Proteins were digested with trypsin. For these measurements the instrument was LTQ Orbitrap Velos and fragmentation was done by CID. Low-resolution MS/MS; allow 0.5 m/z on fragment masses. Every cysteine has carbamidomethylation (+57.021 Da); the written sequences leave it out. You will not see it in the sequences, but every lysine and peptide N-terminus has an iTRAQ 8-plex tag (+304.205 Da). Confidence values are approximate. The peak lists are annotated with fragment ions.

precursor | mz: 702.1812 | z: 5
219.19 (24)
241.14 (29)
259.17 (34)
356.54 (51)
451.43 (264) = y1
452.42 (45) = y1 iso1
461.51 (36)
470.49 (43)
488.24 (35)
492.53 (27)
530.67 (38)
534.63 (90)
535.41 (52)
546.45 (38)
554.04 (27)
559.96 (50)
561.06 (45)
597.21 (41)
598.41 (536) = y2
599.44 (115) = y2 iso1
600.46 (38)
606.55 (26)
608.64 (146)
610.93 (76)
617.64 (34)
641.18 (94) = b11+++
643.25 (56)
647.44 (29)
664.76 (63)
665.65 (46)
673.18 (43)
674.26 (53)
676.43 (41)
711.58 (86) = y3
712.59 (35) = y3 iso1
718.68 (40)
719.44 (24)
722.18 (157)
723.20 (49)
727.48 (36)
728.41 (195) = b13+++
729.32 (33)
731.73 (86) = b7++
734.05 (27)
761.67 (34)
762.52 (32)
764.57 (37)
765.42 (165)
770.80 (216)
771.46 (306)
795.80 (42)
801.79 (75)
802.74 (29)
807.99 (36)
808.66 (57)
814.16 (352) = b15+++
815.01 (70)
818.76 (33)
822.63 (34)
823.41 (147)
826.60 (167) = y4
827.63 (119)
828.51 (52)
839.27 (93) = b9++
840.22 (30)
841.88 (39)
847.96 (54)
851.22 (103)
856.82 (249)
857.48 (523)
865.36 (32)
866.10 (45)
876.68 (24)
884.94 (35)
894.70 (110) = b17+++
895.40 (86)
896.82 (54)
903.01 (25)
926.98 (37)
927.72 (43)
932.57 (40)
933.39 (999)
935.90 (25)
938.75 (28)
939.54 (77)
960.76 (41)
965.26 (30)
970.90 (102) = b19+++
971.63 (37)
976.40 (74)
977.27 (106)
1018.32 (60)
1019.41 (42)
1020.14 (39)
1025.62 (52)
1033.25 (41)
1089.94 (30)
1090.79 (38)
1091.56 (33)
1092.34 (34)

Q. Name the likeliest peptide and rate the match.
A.
1. KFVHLLDQSDQDFQEELDLM[+15.9949]K - 0.90

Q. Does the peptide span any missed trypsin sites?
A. 1 altogether: after K1.

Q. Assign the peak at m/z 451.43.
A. Assignment for m/z 451.43: y1, i.e. the last residue (K), charge 1+.

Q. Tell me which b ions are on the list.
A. b7, b9, b11, b13, b15, b17 and b19.

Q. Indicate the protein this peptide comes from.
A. IQ motif containing GTPase activating protein 1 (Iqgap1, A0A8I6AJK7, Rattus norvegicus), residues 990 to 1010.